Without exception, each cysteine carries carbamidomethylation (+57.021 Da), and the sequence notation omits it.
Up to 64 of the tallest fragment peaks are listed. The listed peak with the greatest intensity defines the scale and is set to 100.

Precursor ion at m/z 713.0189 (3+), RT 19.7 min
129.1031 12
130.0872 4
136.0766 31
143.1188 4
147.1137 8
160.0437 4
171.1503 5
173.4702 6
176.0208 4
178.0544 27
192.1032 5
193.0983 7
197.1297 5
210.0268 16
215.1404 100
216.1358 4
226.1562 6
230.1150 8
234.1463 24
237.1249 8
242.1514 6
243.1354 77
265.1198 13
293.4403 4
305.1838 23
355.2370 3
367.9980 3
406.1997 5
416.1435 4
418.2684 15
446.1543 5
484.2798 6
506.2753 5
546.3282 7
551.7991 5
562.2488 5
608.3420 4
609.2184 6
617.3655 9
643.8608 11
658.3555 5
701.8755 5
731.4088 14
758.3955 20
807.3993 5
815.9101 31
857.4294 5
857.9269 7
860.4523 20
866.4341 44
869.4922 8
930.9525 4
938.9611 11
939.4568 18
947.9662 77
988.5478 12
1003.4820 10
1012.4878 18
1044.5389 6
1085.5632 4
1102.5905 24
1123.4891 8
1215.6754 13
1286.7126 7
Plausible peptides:
#1 LEYTDNDALNKENAQLASK (secure, 99%)
Modifications: none | Calculated mass: 2136.0335 Da | Intensity explained: 81% | Backbone bonds with an ion: 17 of 18 | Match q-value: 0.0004 | Order not fixed by the main ion series: N6-D7
Peaks accounted for: 129.1031: y1-H2O | 130.0872: y1-NH3 | 136.0766: imm(Y) | 147.1137: y1 | 215.1404: a2 | 216.1358: y2-H2O | 234.1463: y2 | 237.1249: int. YT-CO | 242.1514: int. QL | 243.1354: b2 | 265.1198: int. YT | 305.1838: y3 | 406.1997: b3 | 416.1435: int. DNDA | 418.2684: y4 | 446.1543: int. TDND | 546.3282: y5 | 551.7991: y10++ | 608.3420: y11++ | 617.3655: y6 | 643.8608: y12++ | 731.4088: y7 | 758.3955: y14++ | 807.3993: y15-NH3++ | 815.9101: y15++ | 857.4294: y16-H2O++ | 857.9269: y16-NH3++ | 860.4523: y8 | 866.4341: y16++ | 938.9611: y17-H2O++ | 939.4568: y17-NH3++ | 947.9662: y17++ | 988.5478: y9 | 1003.4820: y18-H2O++ | 1012.4878: y18++ | 1085.5632: y10-NH3 | 1102.5905: y10 | 1215.6754: y11 | 1286.7126: y12

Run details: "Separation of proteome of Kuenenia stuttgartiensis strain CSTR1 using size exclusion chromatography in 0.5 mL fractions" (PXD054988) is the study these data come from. The analysed material came from Candidatus Kuenenia stuttgartensis. French press lysis, SEC (Superdex 200, 100 mM ammonium bicarbonate), GAPDH internal standard, DTT/IAA, trypsin digestion, C18 desalting, nano-LC-MS/MS on Orbitrap Fusion, 60 min gradient. Sample details: run type: fraction series; strain: CSTR1; material: cell extract; extract: size exclusion fraction F4 (0.5 mL); fraction: F4. Enzyme: trypsin. Measured on Orbitrap Fusion (HCD).